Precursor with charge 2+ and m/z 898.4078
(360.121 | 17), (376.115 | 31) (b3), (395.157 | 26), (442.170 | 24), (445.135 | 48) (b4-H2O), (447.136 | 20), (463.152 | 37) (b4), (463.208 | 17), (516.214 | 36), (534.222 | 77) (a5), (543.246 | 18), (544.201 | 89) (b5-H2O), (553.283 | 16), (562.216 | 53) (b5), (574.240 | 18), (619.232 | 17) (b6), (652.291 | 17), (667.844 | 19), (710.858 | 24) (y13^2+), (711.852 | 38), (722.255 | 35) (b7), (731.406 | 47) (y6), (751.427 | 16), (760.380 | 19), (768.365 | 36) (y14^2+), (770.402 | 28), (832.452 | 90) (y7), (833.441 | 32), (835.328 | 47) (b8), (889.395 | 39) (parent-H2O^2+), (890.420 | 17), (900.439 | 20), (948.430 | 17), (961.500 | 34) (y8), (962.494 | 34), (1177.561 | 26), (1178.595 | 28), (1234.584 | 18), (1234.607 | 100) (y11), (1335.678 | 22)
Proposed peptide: MEDSVGCLETAEEVKR - 0.99
PTMs: none | Formula: C72H122N20O29S2 | Precursor error: -6.5 ppm | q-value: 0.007 | Protein: Myosin-9 (MYH9, P35579) | Protein positions: 1373-1388 | Organism: Homo sapiens | Measured neutral mass: 1794.801 Da

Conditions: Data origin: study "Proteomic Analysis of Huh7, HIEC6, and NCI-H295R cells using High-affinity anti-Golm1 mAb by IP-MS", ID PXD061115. Species sampled: Homo sapiens. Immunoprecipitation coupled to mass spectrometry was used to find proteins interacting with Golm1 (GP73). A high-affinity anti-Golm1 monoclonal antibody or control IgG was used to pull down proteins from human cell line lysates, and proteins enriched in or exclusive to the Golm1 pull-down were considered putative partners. Sample details: strain: NCI-H295R; treatment: control IgG pull-down; extract: immunoprecipitation. Digestion: trypsin. Instrument = Bruker Daltonics timsTOF series.